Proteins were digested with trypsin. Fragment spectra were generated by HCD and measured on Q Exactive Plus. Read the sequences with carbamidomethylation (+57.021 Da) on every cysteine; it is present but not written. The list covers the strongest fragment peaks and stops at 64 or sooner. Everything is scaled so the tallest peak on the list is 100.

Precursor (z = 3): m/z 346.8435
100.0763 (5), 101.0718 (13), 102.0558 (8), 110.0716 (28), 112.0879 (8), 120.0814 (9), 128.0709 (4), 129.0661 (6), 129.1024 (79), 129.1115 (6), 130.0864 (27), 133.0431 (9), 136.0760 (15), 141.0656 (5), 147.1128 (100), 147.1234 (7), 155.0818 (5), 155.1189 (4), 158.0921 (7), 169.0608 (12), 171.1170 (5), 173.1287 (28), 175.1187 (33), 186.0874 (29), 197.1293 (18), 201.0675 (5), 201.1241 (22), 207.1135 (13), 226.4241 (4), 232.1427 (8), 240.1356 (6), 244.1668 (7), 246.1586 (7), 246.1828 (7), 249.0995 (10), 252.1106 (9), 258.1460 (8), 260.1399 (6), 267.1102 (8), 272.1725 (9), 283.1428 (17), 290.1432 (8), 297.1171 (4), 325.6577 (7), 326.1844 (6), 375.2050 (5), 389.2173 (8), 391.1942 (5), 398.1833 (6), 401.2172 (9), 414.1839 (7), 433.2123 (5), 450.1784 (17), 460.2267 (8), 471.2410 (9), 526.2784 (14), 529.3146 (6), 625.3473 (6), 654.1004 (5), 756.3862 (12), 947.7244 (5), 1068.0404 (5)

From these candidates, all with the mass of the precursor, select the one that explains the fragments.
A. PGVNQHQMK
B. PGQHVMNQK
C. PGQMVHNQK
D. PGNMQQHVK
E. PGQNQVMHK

Answer: C

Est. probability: 0.99
Fragment ions: [(101.0718, "imm(Q)"), (110.0716, "imm(H)"), (129.1024, "y1-H2O"), (130.0864, "y1-NH3"), (147.1128, "y1"), (155.0818, "b2"), (258.1460, "y2-NH3"), (283.1428, "b3"), (325.6577, "b6^2"), (389.2173, "y3"), (414.1839, "b4"), (471.2410, "y8^2"), (526.2784, "y4"), (625.3473, "y5"), (756.3862, "y6")]